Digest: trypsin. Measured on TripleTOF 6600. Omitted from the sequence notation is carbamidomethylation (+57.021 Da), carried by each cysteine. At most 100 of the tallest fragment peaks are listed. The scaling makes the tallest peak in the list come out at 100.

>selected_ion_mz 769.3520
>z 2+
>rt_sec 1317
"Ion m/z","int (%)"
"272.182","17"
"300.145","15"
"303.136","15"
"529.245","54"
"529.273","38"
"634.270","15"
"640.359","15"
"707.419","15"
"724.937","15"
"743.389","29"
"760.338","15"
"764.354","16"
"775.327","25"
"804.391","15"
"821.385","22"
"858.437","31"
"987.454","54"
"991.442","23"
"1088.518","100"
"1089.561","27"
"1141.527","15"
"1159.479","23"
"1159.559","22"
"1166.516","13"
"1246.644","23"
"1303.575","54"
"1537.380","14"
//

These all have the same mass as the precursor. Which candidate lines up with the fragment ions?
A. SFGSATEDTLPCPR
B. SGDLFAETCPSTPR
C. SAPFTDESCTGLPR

SFGSATEDTLPCPR, choice A.

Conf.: 99%
Identified fragments:
- 1088.518: y9+
- 1303.575: y12+
- 529.245: y4+
- 987.454: y8+
- 858.437: y7+
- 743.389: y6+
- 991.442: b10-H2O+
- 1159.559: y10+
- 272.182: y2+
- 760.338: precursor-H2O++
- 1141.527: y10-H2O+